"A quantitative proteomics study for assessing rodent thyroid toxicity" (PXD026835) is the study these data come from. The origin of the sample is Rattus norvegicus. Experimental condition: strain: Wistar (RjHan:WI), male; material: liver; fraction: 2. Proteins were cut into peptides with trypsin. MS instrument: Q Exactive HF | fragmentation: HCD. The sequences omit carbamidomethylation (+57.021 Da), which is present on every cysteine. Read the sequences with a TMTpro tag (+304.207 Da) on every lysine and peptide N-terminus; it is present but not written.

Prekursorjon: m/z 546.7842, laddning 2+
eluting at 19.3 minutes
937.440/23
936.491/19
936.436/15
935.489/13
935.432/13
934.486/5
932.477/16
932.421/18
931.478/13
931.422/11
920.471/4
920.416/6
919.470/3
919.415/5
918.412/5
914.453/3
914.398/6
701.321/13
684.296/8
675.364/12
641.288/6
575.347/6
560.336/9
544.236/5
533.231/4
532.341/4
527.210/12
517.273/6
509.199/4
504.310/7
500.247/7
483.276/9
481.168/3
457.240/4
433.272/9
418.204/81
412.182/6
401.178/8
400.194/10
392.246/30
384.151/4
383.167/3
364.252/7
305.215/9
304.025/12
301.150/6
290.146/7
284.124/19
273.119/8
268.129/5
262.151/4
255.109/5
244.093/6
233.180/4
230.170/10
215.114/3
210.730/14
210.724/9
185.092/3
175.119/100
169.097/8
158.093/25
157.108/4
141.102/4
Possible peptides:
- SPADQDR [99%]
PTMs: only the fixed ones
Error: +0.6 ppm
Intensity explained: 55%
Backbone bonds with an ion: 5 of 6
Residues whose order the peaks leave open: P2-A3
Matched peaks: internal-PA-CO 141.102; y1-H2O 157.108; y1-NH3 158.093; internal-PA 169.097; y1 175.119; internal-DQ 244.093; y2-NH3 273.119; internal-PAD 284.124; y2 290.146; whole tag 305.215; a1 364.252; b1 392.246; y3-H2O 400.194; y3-NH3 401.178; internal-PADQ 412.182; y3 418.204; internal-PADQD 527.210; a3 532.341; y4 533.231; b3 560.336; b4 675.364; y6-NH3 684.296; y6 701.321